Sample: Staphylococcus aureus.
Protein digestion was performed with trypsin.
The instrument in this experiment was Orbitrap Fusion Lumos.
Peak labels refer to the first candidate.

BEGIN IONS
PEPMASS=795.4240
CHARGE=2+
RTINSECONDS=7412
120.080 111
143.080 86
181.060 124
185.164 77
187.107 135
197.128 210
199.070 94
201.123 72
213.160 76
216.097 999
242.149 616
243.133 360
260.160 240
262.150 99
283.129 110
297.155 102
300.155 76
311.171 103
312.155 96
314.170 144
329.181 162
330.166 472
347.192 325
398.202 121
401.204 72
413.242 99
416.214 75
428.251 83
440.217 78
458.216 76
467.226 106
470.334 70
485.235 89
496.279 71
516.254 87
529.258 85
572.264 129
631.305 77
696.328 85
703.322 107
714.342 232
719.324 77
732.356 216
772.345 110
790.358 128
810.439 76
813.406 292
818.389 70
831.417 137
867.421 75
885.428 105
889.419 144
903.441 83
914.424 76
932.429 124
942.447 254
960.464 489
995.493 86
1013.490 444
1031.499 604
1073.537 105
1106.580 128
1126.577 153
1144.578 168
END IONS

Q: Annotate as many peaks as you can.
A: [(260.160, "y2"), (347.192, "y3"), (143.080, "b2"), (242.149, "b3"), (329.181, "b4"), (416.214, "b5"), (631.305, "b7"), (732.356, "b8"), (831.417, "b9"), (960.464, "b10"), (1031.499, "b11"), (1144.578, "b12"), (243.133, "y2-NH3"), (330.166, "y3-NH3"), (428.251, "y4-H2O"), (311.171, "b4-H2O"), (398.202, "b5-H2O"), (485.235, "b6-H2O"), (714.342, "b8-H2O"), (813.406, "b9-H2O"), (942.447, "b10-H2O"), (1013.490, "b11-H2O"), (1126.577, "b12-H2O"), (185.164, "internal LV-CO"), (187.107, "internal VS"), (201.123, "internal TV"), (213.160, "internal LV"), (216.097, "internal SQ"), (300.155, "internal VEA"), (314.170, "internal EAL"), (401.204, "internal TVEA"), (413.242, "internal VEAL")]

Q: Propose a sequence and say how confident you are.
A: AAVSSSQTVEALVSQL [0.99]